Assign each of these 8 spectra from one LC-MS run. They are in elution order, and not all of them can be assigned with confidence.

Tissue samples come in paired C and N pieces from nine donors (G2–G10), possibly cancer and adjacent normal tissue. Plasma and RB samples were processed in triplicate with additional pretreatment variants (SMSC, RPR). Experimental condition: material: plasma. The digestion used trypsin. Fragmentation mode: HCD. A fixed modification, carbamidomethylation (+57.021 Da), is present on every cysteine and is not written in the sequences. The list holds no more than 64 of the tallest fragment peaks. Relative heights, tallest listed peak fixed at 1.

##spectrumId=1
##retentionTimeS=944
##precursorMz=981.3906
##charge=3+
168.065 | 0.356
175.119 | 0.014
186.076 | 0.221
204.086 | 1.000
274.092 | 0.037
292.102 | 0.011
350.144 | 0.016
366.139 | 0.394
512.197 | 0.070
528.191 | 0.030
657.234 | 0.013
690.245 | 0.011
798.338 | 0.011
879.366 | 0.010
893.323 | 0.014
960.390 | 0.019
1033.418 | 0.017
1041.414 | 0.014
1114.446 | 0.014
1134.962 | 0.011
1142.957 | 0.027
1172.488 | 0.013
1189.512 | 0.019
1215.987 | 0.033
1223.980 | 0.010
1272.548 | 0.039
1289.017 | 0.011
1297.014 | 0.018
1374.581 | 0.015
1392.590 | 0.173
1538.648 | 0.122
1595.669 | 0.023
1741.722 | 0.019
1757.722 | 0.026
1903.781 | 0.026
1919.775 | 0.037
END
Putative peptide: unassigned

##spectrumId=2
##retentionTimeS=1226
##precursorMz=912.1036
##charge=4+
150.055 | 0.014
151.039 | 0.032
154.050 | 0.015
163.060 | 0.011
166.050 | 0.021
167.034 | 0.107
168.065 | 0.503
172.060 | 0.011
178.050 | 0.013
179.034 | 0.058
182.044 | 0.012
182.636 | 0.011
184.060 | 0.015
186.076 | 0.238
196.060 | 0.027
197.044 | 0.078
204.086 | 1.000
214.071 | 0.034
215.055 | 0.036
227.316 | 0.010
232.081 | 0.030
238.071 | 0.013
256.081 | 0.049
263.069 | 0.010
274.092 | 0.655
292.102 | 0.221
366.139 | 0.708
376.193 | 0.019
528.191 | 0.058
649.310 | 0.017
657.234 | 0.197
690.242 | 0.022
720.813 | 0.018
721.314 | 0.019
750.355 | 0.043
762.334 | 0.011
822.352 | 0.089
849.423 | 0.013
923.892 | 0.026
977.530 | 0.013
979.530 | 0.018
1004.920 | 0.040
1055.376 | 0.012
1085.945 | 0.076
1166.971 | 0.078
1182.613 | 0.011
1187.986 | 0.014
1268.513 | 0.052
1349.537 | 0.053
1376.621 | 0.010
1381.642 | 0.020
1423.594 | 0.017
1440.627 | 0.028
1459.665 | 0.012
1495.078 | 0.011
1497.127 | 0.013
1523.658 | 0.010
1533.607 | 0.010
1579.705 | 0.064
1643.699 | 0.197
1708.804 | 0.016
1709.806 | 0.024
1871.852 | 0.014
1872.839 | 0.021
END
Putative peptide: M(+15.99)DGASN(+2204.77)VTCINSR
Match probability: 0.90
Next best: none
Monoisotopic mass: 3644.3858 Da; Backbone bonds with an ion: 5 of 12; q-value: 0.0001; Residues whose order the peaks leave open: M1-D2, G3-N6, C9-I10, N11-R13
Identified fragments:
- 168.07: HexNAc-2H2O oxonium
- 186.08: HexNAc-H2O oxonium
- 204.09: HexNAc oxonium
- 263.07: b2
- 274.09: NeuAc-H2O oxonium
- 292.10: NeuAc oxonium
- 366.14: HexHexNAc oxonium
- 376.19: y3
- 528.19: Hex2HexNAc oxonium
- 649.31: y5
- 657.23: HexHexNAcNeuAc oxonium
- 720.81: Y0++
- 721.31: Y0++ isotope
- 750.36: y6
- 822.35: Y1++
- 849.42: y7
- 923.89: Y2++
- 1004.92: Y3++
- 1085.95: Y4++
- 1166.97: Y5++
- 1440.63: Y0
- 1643.70: Y1

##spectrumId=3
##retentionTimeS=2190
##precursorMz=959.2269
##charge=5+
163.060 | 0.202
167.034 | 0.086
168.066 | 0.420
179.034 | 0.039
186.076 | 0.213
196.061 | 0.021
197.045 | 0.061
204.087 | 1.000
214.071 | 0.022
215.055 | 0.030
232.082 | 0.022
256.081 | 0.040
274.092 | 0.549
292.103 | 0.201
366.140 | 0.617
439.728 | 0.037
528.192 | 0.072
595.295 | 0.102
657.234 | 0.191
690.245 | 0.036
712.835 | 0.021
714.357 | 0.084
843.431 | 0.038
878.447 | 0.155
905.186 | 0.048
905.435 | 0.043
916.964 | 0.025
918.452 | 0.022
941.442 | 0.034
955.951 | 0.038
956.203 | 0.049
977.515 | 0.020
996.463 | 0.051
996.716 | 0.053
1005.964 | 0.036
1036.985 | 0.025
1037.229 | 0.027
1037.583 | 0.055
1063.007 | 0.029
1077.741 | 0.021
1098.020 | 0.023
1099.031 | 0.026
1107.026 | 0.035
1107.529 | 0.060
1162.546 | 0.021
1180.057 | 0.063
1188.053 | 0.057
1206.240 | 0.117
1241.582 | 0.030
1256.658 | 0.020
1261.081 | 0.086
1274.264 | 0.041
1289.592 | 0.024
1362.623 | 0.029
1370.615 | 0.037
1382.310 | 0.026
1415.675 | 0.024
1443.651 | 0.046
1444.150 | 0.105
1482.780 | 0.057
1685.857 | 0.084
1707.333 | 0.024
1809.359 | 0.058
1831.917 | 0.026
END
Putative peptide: SLGNVNFTVSAEALESQELCGTEVPSVPEHGR, glycosylated (about 1378 Da of glycan, composition uncertain)
Match probability: 0.90
Next best: none
Identified fragments:
- 168.07: HexNAc-2H2O oxonium
- 186.08: HexNAc-H2O oxonium
- 204.09: HexNAc oxonium
- 366.14: HexHexNAc oxonium
- 439.73: y8++
- 528.19: Hex2HexNAc oxonium
- 595.30: y5
- 712.84: y13++
- 714.36: b7-H2O
- 878.45: y8
- 941.44: y17++
- 977.52: y9
- 1005.96: y18++
- 1098.02: y20++
- 1162.55: y21++
- 1206.24: Y1+++
- 1241.58: y23++
- 1707.33: Y0++

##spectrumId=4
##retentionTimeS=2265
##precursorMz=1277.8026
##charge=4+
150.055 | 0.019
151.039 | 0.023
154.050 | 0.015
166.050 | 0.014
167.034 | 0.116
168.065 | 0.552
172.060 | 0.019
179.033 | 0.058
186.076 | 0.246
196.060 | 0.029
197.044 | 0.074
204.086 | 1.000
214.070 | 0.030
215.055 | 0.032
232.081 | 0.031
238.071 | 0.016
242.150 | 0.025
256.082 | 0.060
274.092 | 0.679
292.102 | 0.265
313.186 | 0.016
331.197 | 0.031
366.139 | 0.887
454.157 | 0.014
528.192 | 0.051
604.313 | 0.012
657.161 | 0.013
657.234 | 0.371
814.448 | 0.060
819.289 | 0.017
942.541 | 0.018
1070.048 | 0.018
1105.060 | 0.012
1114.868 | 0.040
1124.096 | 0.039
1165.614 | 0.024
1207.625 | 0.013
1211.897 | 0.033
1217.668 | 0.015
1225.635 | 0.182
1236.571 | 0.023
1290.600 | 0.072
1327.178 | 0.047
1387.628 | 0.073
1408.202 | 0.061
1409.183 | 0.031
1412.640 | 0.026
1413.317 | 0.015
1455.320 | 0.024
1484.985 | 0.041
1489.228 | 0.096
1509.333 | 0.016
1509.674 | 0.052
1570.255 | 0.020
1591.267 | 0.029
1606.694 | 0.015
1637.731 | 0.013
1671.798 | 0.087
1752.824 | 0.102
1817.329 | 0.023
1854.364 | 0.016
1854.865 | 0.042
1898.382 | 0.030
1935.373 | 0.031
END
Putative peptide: LQAPLN(+2861.00)YTEFQKPICLPSK
Match probability: 0.90
Next best: none
Monoisotopic mass: 5107.1770 Da; Backbone bonds with an ion: 7 of 18; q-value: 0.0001; Residues whose order the peaks leave open: L1-Q2, P4-E9, F10-Q11, P13-I14, C15-L16, P17-K19
Identified fragments:
- 168.07: HexNAc-2H2O oxonium
- 186.08: HexNAc-H2O oxonium
- 204.09: HexNAc oxonium
- 242.15: b2
- 274.09: NeuAc-H2O oxonium
- 292.10: NeuAc oxonium
- 313.19: b3
- 331.20: y3
- 366.14: HexHexNAc oxonium
- 528.19: Hex2HexNAc oxonium
- 604.31: y5
- 657.23: HexHexNAcNeuAc oxonium
- 814.45: y7
- 942.54: y8
- 1124.10: Y0++
- 1217.67: y10
- 1225.64: Y1++
- 1327.18: Y2++
- 1408.20: Y3++
- 1489.23: Y4++
- 1570.26: Y5++

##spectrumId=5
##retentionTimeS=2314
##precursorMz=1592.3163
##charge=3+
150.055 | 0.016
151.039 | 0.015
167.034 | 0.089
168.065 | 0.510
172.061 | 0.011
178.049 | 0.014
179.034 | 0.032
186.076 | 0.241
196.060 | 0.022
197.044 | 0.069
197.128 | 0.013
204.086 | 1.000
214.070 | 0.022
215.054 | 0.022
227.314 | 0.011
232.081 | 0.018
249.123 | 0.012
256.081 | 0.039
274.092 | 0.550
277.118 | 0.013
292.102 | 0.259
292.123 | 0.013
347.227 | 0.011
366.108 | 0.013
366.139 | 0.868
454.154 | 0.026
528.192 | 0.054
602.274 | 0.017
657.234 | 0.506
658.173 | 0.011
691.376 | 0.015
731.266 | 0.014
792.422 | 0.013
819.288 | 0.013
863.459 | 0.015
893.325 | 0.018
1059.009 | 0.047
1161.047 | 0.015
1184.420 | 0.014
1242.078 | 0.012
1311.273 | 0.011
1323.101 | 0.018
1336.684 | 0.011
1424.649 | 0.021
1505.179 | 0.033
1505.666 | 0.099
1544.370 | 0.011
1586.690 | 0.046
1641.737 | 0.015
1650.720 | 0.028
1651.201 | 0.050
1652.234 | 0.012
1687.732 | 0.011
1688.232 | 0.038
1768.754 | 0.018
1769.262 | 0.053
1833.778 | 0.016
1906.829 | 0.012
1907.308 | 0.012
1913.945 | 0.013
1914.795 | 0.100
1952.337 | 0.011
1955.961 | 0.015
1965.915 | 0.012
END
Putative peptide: no peptide assigned

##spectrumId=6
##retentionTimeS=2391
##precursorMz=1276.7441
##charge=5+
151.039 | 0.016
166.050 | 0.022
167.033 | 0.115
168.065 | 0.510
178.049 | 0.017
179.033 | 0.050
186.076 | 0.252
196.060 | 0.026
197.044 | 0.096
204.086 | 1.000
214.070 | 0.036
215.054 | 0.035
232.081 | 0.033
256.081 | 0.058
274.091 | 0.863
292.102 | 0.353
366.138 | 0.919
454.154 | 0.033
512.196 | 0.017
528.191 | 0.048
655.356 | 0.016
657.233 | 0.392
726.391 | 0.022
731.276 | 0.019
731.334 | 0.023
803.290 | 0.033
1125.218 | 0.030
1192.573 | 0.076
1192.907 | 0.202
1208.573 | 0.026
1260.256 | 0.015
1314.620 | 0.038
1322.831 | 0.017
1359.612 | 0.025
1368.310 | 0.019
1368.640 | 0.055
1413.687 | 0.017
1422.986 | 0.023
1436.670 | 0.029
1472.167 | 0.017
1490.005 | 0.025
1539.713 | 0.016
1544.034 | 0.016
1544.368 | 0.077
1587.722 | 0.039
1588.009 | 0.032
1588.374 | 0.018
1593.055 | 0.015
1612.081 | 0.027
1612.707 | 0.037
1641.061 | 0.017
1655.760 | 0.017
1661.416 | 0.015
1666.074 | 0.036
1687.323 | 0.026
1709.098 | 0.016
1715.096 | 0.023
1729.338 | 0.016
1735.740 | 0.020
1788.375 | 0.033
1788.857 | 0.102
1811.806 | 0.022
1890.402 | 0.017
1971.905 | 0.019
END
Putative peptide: no peptide assigned

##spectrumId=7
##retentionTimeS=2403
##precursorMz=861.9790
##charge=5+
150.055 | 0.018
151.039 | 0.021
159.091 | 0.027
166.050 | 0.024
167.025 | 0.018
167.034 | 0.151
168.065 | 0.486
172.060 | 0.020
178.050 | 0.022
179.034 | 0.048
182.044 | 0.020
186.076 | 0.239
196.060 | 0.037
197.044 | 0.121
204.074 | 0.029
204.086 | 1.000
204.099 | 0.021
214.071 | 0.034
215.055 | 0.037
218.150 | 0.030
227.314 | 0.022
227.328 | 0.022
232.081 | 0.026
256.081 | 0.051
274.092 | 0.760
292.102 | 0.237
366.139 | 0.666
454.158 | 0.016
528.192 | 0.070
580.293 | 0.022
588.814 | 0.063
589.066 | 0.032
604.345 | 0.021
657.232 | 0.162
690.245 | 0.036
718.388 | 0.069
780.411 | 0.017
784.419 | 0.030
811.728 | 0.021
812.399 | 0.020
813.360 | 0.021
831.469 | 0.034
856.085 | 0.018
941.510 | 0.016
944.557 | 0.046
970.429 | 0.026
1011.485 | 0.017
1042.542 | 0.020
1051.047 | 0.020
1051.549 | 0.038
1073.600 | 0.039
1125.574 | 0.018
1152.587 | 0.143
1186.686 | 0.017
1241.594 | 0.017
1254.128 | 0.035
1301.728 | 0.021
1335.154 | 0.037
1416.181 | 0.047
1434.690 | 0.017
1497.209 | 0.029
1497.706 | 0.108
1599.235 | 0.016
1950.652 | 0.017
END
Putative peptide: VLSN(+2204.77)NSDANLELINTWVAK
Match probability: 0.90
Next best: none
Monoisotopic mass: 4304.8576 Da; Backbone bonds with an ion: 7 of 18; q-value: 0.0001; Residues whose order the peaks leave open: V1-N9, T15-V17, A18-K19
Identified fragments:
- 159.09: imm. W
- 168.07: HexNAc-2H2O oxonium
- 186.08: HexNAc-H2O oxonium
- 204.09: HexNAc oxonium
- 218.15: y2
- 274.09: NeuAc-H2O oxonium
- 292.10: NeuAc oxonium
- 366.14: HexHexNAc oxonium
- 528.19: Hex2HexNAc oxonium
- 604.35: y5
- 657.23: HexHexNAcNeuAc oxonium
- 718.39: y6
- 831.47: y7
- 944.56: y8
- 1051.05: Y0++
- 1051.55: Y0++ isotope
- 1073.60: y9
- 1152.59: Y1++
- 1186.69: y10
- 1254.13: Y2++
- 1335.15: Y3++
- 1416.18: Y4++
- 1497.21: Y5++

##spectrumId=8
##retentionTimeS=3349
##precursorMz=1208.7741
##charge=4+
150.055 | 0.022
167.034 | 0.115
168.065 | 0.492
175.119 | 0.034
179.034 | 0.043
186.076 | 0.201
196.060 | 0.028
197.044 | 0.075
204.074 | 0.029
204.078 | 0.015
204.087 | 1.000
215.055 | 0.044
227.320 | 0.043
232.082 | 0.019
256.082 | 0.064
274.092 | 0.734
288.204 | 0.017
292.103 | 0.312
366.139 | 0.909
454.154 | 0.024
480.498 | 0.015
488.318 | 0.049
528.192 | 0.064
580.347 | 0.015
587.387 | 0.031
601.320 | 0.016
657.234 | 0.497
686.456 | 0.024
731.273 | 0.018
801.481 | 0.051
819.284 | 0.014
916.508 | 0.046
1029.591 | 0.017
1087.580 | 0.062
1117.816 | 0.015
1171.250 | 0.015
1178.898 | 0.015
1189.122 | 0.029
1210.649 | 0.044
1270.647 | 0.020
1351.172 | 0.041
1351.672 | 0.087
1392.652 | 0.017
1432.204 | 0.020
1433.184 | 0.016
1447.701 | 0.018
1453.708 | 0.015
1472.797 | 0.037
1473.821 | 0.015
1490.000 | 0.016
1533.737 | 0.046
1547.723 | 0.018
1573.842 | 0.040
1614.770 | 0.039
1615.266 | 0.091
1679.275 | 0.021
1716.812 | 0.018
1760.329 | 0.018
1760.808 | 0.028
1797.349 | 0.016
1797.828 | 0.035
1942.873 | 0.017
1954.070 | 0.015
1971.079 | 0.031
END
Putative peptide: AVN(+2861.00)ITSENLIDDVVSLIR
Match probability: 0.90
Next best: none
Monoisotopic mass: 4831.0685 Da; Backbone bonds with an ion: 10 of 17; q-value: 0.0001; Residues whose order the peaks leave open: A1-I4, S6-L9, S15-L16
Identified fragments:
- 168.07: HexNAc-2H2O oxonium
- 175.12: y1
- 186.08: HexNAc-H2O oxonium
- 204.09: HexNAc oxonium
- 274.09: NeuAc-H2O oxonium
- 288.20: y2
- 292.10: NeuAc oxonium
- 366.14: HexHexNAc oxonium
- 488.32: y4
- 528.19: Hex2HexNAc oxonium
- 587.39: y5
- 657.23: HexHexNAcNeuAc oxonium
- 686.46: y6
- 801.48: y7
- 916.51: y8
- 1029.59: y9
- 1087.58: Y1++
- 1189.12: Y2++
- 1351.17: Y4++
- 1351.67: Y4++ isotope
- 1432.20: Y5++
- 1472.80: y13
- 1573.84: y14
- 1971.08: Y0